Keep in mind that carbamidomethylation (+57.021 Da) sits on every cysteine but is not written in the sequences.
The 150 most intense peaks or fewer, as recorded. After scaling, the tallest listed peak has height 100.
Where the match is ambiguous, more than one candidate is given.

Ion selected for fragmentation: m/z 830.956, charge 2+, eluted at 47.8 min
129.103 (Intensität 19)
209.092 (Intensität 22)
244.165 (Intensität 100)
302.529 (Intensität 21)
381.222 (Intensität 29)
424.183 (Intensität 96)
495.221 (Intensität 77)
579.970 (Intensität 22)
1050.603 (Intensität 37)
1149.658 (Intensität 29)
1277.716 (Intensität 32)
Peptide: QPSAGAVNEILTVHPK
Assignment confidence: 0.90
Chemical formula: C73H121N21O23 | Explained intensity: 91% | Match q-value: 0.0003 | Measured neutral mass: 1659.897 Da
Assignments: 244.17 y2 | 424.18 b5-NH3 | 495.22 b6-NH3 | 1050.60 y9 | 1277.72 y12 | 381.22 y3 | 1149.66 y10 | 209.09 b2-NH3 | 129.10 y1-H2O

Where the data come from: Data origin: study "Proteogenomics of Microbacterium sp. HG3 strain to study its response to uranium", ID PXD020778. Species sampled: Microbacterium sp. Recorded for this sample: strain: HG3. Protease: trypsin. Note that the instrument was Q Exactive HF.